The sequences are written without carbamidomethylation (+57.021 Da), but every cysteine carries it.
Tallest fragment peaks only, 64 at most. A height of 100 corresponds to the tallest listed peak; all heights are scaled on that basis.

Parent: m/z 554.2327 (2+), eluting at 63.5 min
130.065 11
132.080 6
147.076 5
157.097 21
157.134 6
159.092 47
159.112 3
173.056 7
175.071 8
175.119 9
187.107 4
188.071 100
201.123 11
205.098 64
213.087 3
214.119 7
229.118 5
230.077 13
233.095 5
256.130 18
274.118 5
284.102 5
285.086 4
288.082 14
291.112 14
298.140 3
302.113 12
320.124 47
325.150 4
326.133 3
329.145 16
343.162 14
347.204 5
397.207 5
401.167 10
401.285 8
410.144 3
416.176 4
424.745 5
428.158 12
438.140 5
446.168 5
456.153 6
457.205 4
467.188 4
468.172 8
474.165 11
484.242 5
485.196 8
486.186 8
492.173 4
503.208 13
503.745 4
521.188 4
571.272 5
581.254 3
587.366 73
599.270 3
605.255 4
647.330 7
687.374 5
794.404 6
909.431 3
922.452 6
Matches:
1. SSVNDIGDDW	very strong, 99%
Precursor error: -0.7 ppm; Explained intensity: 42%; Backbone bonds with an ion: 5 of 9; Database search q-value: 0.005; From protein: Avidin (AVD, P02701); Organism: Gallus gallus; Neutral mass: 1106.451 Da; Order not shown by the fragments: V3-D5, G7-D8
Fragment matches:
a2+: 147.076
W immonium: 159.092
b2+: 175.071
y1+: 205.098
b3-H2O+: 256.130
GDD internal: 288.082
y2-H2O+: 302.113
y2+: 320.124
VND internal: 329.145
NDI internal: 343.162
DIGD internal: 401.167
SVND internal: 416.176
y4-H2O+: 474.165
b5-H2O+: 485.196
b5-NH3+: 486.186
y4+: 492.173
b5+: 503.208
b6-NH3+: 599.270
y5+: 605.255

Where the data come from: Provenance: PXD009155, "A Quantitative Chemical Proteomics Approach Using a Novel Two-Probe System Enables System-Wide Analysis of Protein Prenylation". The study covers Homo sapiens and Mus musculus. The proteins underwent trypsin digestion. For these measurements the instrument was Q Exactive.